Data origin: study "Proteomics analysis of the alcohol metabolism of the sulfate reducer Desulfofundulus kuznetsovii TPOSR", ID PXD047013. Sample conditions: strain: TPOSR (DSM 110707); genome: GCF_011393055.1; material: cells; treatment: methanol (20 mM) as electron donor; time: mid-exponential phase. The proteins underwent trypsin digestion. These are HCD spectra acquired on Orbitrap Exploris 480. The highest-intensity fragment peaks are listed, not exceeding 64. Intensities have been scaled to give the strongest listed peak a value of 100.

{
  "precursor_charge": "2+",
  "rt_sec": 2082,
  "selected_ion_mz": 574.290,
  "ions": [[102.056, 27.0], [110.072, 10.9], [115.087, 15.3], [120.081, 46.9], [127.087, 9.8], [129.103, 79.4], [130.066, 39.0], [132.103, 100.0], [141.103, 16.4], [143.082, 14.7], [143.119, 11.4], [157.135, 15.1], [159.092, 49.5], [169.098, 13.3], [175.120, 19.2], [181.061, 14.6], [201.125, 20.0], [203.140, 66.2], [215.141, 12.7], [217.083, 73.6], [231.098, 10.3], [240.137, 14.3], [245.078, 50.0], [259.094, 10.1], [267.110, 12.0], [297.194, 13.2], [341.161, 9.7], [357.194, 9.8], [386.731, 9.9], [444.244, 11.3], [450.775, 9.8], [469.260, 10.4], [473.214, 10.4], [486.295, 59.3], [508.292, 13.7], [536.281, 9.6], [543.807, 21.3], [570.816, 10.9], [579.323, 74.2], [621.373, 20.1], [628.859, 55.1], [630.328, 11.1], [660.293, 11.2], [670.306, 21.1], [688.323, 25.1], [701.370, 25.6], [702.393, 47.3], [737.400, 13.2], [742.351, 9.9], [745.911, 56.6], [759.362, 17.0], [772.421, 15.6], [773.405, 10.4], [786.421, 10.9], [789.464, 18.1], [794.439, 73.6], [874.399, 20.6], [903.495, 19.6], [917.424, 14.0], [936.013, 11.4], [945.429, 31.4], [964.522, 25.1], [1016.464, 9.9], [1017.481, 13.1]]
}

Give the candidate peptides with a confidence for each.
DETDKVWAAL
Certainty: confident, 98%

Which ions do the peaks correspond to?
132.103 → y1+ +L
203.140 → y2+ +A
903.495 → y8+
245.078 → b2+ +DE
688.323 → b6+
874.399 → b7+ +W
945.429 → b8+ +A
473.214 → b8++
1016.464 → b9+ +A
670.306 → b6-H2O+
217.083 → a2+
357.194 → VWA internal
444.244 → TDKV internal
102.056 → E immonium
159.092 → W immonium

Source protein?
NAD(P)-dependent iron-only hydrogenase catalytic subunit (SAMN02745219_01250, A0A1M6EME0, Desulfofundulus thermosubterraneus), residues 210 to 219.

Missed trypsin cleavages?
n = 1; after K5.